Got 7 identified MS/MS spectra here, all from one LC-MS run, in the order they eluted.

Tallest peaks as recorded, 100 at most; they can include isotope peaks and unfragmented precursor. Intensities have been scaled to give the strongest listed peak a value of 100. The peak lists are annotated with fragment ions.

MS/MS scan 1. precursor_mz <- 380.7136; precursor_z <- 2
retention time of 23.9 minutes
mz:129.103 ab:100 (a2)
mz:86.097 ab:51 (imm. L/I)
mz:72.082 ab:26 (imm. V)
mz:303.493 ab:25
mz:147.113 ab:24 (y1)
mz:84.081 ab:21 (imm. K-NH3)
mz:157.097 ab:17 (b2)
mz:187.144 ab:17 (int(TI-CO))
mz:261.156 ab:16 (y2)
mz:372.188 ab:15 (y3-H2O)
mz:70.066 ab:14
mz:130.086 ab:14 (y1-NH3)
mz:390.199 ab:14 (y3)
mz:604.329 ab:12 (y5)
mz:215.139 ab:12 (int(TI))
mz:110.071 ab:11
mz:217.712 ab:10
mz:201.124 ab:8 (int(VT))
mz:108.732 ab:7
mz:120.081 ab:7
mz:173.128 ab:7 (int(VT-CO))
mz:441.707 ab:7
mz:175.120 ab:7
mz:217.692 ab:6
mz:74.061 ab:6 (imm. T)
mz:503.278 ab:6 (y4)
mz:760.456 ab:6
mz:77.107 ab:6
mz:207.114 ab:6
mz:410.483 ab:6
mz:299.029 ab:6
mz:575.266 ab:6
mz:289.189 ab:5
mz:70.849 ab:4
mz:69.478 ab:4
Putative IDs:
#1 GVTIENK, 0.99
Mods: none | Explained intensity: 72% | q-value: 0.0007 | Protein: LDLR chaperone boca (boca, Q8T9B6) | Residues: 162-168 | Protein's organism: Drosophila melanogaster | Observed mass: 759.413 Da | Order taken from the database: G1-V2

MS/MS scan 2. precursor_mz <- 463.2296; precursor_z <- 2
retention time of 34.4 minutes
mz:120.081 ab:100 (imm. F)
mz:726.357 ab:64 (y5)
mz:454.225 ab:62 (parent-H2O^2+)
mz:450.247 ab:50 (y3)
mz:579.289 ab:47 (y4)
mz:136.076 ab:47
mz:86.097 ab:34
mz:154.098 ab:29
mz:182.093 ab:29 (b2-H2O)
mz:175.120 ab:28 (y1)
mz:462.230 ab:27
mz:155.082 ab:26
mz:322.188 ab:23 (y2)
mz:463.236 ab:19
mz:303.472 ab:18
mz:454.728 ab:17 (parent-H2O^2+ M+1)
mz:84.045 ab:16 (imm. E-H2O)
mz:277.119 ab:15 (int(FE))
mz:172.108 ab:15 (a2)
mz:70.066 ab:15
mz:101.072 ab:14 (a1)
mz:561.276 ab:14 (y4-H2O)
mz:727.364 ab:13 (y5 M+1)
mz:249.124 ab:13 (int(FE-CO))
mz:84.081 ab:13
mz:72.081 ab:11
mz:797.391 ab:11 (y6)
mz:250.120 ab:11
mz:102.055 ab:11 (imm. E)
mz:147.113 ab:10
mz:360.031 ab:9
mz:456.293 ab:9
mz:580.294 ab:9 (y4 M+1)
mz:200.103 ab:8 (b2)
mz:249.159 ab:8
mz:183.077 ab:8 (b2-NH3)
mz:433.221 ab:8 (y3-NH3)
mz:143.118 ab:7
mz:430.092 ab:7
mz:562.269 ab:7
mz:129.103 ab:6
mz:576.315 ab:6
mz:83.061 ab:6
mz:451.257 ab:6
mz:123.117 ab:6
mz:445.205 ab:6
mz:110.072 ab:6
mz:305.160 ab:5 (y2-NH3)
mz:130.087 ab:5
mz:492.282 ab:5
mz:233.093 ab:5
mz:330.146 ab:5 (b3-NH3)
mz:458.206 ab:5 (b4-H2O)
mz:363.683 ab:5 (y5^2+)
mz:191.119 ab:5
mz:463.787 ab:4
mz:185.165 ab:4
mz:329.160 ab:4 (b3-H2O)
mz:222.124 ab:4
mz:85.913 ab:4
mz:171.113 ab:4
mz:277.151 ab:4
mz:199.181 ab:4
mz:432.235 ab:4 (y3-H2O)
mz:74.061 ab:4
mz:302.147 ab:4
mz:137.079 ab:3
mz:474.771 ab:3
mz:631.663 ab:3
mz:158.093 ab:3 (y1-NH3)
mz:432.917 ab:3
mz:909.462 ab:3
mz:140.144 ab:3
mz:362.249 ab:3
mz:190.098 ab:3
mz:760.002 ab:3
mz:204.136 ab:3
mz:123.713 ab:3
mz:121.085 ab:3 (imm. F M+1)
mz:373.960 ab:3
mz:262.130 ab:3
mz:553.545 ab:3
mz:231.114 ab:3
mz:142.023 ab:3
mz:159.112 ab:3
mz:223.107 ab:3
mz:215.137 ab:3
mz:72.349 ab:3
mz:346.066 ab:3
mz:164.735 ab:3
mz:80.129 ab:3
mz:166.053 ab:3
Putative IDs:
#1 QAFEQFR, 0.99
Mods: none | Explained intensity: 56% | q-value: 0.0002 | Observed mass: 924.445 Da | Order taken from the database: none

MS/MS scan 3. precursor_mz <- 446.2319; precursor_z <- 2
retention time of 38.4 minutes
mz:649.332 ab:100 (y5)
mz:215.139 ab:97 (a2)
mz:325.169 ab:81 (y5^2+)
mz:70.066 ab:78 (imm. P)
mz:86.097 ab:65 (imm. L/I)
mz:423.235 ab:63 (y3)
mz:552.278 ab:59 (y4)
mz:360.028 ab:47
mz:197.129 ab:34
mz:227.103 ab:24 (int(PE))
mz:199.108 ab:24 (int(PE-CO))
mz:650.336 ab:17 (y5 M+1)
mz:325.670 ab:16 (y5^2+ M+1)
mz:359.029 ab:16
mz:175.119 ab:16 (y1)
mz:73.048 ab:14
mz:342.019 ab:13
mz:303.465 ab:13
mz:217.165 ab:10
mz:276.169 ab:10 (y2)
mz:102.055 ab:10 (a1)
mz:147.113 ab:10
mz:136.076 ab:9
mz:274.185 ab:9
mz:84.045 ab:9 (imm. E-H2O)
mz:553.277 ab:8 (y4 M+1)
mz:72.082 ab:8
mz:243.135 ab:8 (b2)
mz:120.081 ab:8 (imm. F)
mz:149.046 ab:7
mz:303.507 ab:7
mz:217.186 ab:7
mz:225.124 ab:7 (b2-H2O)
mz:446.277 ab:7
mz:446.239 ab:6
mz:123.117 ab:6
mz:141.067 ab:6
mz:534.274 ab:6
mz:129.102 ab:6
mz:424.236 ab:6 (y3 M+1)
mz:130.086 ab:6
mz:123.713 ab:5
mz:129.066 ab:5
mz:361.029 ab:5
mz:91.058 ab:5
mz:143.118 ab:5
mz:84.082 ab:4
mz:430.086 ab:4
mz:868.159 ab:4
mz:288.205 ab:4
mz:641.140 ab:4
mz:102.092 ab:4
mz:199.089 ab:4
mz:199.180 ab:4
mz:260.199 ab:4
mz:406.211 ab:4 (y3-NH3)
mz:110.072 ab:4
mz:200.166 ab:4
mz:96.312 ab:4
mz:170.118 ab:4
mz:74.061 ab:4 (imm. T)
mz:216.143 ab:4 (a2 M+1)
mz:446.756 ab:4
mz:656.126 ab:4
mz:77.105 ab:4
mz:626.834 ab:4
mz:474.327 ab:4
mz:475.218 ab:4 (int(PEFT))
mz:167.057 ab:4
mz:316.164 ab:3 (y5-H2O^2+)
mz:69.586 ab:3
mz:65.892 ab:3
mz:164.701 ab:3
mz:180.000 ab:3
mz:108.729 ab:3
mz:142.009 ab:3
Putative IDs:
#1 ELPEFTR, 0.98
Mods: none | Explained intensity: 66% | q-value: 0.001 | Observed mass: 890.449 Da | Order taken from the database: E1-L2

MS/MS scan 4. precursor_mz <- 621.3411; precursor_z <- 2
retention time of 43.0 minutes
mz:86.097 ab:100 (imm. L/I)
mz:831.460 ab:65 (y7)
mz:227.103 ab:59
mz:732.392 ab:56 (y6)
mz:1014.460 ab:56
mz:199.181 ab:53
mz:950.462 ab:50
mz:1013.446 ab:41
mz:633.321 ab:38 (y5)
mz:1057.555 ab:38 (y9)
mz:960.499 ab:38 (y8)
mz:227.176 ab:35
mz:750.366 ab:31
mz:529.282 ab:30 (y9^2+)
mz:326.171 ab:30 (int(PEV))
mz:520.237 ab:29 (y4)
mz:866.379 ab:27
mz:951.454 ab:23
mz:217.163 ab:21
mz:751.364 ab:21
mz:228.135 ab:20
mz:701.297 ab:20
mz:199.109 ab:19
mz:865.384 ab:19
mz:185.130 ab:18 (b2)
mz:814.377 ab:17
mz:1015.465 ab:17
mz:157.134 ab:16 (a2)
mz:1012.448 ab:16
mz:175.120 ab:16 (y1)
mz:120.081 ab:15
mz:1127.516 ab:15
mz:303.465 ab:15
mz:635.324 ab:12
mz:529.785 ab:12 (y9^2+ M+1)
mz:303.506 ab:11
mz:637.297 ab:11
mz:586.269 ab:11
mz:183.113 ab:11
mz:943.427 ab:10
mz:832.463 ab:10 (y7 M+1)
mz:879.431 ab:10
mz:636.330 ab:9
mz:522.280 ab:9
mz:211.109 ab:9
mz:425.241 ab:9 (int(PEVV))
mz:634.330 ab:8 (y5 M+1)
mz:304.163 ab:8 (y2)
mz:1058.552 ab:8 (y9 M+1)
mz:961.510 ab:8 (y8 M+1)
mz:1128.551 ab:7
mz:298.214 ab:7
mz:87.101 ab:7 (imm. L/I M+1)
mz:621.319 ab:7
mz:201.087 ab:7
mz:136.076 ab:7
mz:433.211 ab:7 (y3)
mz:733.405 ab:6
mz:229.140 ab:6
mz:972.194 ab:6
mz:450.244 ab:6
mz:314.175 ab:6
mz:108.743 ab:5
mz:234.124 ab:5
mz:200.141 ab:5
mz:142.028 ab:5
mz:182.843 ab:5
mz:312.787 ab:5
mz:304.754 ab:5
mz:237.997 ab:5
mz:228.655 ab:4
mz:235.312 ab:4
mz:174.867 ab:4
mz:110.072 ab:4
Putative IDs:
#1 IAPEVVLSEER, 0.99
Mods: none | Explained intensity: 40% | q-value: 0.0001 | Observed mass: 1240.668 Da | Order taken from the database: I1-A2
Further peaks fit a co-eluting peptide: LNFDDNAQFR [z=2] - b2 at 228.135, y3 at 450.244, y5 at 635.324, y7 at 865.384, y8 at 1012.448

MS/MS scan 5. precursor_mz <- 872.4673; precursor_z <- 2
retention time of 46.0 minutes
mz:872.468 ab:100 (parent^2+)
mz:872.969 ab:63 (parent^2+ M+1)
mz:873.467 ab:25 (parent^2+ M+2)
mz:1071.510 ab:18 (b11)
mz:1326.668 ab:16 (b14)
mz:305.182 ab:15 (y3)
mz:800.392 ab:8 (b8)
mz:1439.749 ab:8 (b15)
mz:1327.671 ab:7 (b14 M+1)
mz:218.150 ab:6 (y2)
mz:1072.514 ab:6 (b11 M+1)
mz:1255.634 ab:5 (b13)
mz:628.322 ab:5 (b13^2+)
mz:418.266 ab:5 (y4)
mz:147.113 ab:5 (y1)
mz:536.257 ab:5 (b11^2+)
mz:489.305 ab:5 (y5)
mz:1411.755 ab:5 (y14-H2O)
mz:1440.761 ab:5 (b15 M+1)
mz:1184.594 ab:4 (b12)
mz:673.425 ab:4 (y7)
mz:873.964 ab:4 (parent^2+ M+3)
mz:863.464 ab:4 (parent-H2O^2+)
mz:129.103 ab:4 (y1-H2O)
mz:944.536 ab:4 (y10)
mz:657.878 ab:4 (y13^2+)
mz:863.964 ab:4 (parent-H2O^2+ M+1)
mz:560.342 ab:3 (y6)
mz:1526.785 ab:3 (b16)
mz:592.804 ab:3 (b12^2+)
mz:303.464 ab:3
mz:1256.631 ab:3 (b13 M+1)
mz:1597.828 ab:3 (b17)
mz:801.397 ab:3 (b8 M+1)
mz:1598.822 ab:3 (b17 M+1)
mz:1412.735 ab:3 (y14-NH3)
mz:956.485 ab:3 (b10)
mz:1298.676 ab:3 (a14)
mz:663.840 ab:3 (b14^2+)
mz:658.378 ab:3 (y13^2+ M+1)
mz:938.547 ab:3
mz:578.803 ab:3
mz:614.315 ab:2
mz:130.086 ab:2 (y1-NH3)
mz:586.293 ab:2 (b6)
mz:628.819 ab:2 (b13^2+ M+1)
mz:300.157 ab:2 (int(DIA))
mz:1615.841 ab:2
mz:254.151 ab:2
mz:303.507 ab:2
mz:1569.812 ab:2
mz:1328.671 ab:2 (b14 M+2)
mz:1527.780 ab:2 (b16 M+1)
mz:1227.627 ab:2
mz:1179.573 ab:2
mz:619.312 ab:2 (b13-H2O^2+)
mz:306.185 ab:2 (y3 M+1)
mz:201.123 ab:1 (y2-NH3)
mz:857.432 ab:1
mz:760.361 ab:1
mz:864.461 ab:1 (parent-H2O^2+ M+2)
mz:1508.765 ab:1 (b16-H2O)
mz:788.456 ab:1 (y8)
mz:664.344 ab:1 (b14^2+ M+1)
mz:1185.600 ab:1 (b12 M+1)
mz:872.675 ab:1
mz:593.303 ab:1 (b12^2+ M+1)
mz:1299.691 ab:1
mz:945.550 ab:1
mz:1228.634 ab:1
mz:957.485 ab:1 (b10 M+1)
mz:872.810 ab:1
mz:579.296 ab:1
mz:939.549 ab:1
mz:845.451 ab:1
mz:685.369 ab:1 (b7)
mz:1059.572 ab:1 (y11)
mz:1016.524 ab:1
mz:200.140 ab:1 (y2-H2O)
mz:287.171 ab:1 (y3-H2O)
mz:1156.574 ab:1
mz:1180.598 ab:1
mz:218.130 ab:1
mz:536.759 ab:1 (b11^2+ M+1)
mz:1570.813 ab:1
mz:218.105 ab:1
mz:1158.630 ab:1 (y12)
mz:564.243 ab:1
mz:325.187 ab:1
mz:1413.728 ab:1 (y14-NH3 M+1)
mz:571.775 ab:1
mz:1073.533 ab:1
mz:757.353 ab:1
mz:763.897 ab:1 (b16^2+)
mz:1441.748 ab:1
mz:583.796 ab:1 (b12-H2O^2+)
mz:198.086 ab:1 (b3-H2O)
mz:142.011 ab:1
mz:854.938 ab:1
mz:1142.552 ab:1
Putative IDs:
#1 GSAVDRVDGVDIAAISAK, 0.99
Mods: none | Explained intensity: 90% | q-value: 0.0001 | Protein: LD40224p (Grx3, Q9VJZ6) | Residues: 83-100 | Protein's organism: Drosophila melanogaster | Observed mass: 1742.920 Da | Order taken from the database: G1-D5, G9-V10

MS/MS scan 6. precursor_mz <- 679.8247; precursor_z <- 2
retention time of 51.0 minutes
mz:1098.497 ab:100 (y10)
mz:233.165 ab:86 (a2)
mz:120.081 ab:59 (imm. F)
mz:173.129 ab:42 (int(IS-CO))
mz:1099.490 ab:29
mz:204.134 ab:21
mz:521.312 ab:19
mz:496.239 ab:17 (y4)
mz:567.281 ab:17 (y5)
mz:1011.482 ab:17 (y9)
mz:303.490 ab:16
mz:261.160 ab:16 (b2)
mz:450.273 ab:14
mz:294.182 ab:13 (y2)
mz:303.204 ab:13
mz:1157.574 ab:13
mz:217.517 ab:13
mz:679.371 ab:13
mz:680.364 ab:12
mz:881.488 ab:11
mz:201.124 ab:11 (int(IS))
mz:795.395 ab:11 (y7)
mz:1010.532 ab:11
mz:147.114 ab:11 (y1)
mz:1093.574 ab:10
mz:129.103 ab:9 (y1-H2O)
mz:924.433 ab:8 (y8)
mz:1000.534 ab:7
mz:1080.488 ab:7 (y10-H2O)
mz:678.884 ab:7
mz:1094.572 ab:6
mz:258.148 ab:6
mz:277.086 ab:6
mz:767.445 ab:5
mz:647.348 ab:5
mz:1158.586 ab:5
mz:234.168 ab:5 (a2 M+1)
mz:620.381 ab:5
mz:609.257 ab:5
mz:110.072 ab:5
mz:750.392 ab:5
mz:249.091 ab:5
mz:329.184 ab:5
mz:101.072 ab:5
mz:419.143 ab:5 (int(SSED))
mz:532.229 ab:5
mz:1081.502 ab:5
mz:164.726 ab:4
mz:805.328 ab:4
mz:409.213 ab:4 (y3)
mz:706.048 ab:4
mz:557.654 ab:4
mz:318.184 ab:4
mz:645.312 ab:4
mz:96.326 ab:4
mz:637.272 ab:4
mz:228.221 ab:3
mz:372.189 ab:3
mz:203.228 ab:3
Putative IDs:
#1 FISSEDLASDFK, 0.99
Mods: none | Explained intensity: 57% | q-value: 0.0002 | Observed mass: 1357.635 Da | Order taken from the database: F1-I2, D6-L7

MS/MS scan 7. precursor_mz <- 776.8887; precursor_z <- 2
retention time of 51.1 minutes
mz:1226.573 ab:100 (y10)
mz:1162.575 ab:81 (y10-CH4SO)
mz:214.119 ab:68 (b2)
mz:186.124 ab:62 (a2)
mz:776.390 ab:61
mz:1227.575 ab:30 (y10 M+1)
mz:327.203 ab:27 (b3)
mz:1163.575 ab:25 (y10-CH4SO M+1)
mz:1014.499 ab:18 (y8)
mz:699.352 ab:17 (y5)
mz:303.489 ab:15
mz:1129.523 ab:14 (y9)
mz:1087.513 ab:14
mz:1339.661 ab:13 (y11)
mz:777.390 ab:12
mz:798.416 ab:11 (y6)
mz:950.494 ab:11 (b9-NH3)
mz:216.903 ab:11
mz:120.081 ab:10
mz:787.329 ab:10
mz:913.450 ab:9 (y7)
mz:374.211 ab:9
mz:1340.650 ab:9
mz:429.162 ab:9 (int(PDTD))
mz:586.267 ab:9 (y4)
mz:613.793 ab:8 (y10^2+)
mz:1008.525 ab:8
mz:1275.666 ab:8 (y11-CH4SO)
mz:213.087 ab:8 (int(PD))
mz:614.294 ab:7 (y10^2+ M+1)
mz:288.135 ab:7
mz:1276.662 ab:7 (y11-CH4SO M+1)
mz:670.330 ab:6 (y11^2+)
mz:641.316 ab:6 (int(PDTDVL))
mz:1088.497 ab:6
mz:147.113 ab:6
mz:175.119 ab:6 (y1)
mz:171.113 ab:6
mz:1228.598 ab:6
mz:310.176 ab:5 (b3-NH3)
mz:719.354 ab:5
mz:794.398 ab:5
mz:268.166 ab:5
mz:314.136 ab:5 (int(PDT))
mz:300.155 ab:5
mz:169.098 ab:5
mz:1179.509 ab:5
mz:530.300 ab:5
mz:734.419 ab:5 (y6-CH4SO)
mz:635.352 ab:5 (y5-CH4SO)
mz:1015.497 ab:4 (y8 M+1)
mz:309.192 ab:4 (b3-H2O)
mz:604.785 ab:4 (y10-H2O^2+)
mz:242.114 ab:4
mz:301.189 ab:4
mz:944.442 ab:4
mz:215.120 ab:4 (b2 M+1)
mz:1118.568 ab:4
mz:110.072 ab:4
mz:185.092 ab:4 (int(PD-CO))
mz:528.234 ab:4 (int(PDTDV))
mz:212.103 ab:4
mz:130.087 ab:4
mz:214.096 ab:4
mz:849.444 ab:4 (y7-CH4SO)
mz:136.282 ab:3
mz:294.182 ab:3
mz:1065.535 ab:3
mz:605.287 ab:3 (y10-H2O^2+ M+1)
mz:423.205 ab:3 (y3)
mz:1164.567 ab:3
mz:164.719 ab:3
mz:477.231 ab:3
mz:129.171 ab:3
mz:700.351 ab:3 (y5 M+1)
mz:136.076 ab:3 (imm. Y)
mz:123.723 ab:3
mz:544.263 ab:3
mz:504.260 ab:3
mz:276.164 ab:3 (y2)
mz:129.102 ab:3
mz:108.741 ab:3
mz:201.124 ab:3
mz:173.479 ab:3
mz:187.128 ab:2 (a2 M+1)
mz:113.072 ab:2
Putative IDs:
#1 NVLPDTDVLYM(ox)TR, 0.99
Mods: oxidation on M11 | Explained intensity: 68% | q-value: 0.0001 | Observed mass: 1551.763 Da | Order taken from the database: N1-V2

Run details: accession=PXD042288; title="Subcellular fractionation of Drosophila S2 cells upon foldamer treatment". The biological material was derived from Drosophila melanogaster. Sample conditions: material: cultured cells; medium: Schneider's Drosophila medium; time: 48 h. Digestion was done with trypsin. Instrument: Q Exactive HF (fragmentation by HCD).